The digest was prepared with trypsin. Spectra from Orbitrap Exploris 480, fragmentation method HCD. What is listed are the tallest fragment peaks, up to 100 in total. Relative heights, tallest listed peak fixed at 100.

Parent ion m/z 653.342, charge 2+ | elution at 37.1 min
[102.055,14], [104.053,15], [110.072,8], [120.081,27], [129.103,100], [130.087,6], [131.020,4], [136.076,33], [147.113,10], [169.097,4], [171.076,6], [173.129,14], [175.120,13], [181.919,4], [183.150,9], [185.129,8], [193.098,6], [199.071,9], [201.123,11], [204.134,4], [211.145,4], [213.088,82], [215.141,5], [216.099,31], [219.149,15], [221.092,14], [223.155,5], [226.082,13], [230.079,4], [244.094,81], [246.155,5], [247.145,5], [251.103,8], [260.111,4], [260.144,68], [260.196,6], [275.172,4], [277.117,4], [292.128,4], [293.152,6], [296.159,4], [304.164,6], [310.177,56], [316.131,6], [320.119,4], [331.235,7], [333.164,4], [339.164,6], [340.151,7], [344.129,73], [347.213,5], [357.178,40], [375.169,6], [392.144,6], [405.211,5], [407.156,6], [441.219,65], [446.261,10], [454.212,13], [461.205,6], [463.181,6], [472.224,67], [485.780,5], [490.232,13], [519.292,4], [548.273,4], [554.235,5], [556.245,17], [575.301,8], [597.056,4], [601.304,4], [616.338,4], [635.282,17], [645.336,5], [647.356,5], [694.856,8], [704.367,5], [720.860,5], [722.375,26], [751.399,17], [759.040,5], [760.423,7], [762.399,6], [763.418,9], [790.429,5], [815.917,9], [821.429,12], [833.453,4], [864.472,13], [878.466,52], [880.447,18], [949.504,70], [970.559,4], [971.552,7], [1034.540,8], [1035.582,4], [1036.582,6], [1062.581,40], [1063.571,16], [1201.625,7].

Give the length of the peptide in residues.
12 residues.

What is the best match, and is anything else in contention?
- NELAGVFEDALK | 0.99

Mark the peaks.
m/z 102.055: E immonium
m/z 120.081: F immonium
m/z 129.103: y(1)-H2O
m/z 130.087: y(1)-NH3
m/z 147.113: y(1)
m/z 216.099: a(2)
m/z 226.082: b(2)-H2O
m/z 244.094: b(2)
m/z 260.196: y(2)
m/z 304.164: internal GVF
m/z 331.235: y(3)
m/z 339.164: b(3)-H2O
m/z 340.151: b(3)-NH3
m/z 357.178: b(3)
m/z 392.144: internal FED
m/z 446.261: y(4)
m/z 463.181: internal FEDA
m/z 575.301: y(5)
m/z 704.367: y(6)-H2O
m/z 722.375: y(6)
m/z 821.429: y(7)
m/z 878.466: y(8)
m/z 949.504: y(9)
m/z 1062.581: y(10)